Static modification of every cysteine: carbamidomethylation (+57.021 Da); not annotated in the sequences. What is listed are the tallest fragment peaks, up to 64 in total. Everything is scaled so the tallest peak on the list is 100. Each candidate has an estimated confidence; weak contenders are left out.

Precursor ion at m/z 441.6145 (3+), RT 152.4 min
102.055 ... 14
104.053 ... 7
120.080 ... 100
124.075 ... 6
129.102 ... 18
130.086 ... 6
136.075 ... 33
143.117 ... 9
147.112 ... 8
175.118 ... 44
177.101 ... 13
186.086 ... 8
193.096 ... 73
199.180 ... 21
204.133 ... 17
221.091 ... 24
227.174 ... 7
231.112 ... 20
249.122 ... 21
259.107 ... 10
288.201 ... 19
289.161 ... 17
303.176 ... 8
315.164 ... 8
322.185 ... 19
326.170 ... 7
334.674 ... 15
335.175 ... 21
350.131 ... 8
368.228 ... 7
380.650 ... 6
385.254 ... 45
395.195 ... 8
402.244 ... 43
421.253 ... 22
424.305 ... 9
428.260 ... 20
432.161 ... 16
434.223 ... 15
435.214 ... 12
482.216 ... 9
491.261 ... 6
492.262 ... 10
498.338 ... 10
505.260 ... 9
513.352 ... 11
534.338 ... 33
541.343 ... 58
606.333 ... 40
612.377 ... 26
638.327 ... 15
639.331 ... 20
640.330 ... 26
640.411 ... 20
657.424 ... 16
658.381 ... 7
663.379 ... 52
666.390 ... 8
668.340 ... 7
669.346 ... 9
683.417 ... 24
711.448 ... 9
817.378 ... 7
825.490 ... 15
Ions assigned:
175.12 → y1 +R
288.20 → y2 +I
385.25 → y3 +P
498.34 → y4 +L
612.38 → y5 +N
683.42 → y6 +A
428.26 → b4
541.34 → b5 +L
640.41 → b6 +V
711.45 → b7 +A
825.49 → b8 +N
368.23 → y3-NH3
666.39 → y6-NH3
120.08 → b2-NH3^2
513.35 → a5
Sequences that fit:
#1 RVTALVANLPIR 0.99
Modified residues: none
Molecular formula: C59H107N19O15
Monoisotopic mass: 1321.8194 Da
Matched intensity: 34%
Cleavage: one end was not made by the enzyme
Residues the ladder does not order: R1-A4

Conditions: The sample: organism: Synechococcus; treatment: cyanophage infection. Protease for the digest: trypsin. The mass spectrometer used was Q Exactive, with HCD as the fragmentation method.